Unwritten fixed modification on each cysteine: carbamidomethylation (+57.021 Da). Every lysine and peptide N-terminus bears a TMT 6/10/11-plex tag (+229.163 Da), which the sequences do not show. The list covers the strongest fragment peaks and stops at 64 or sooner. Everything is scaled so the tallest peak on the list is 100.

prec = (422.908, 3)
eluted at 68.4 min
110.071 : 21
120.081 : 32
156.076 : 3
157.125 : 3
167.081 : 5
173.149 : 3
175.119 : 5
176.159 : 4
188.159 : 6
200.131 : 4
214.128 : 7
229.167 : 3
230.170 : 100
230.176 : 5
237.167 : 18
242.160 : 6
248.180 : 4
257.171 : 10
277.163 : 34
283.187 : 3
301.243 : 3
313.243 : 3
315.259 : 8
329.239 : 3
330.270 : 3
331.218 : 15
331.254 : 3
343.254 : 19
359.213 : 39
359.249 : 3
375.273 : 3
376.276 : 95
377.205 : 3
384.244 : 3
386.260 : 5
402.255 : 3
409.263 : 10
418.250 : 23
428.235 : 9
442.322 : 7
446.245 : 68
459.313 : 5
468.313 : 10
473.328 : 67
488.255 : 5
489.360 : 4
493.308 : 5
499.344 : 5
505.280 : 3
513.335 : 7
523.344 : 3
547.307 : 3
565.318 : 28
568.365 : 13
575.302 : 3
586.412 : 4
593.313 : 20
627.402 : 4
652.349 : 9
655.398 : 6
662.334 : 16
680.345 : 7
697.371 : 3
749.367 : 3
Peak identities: 376.28 y1, 473.33 y2, 237.17 y2(2+), 359.21 b1, 446.25 b2, 593.31 b3, 680.35 b4, 359.25 y1-17, 428.24 b2-18, 575.30 b3-18, 662.33 b4-18, 331.22 a1, 418.25 a2, 565.32 a3, 652.35 a4, 120.08 immonium F, 230.17 intact tag
Leading candidate: ESFSNPK
ID confidence: 0.99
Runners-up: none
Modified residues: only the fixed ones
Calculated mass: 1265.7021 Da
Share of listed intensity explained: 66%
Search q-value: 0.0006
Observed mass: 1265.702 Da

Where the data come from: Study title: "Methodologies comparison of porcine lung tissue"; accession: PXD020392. The sample was sourced from Sus scrofa domesticus. Experimental condition: material: lung tissue; tmt mix: control and hydrogen sulfide inhalation lung samples; fraction: fraction 4. The protease used was trypsin. Instrument: Orbitrap Fusion Lumos; fragmentation: HCD.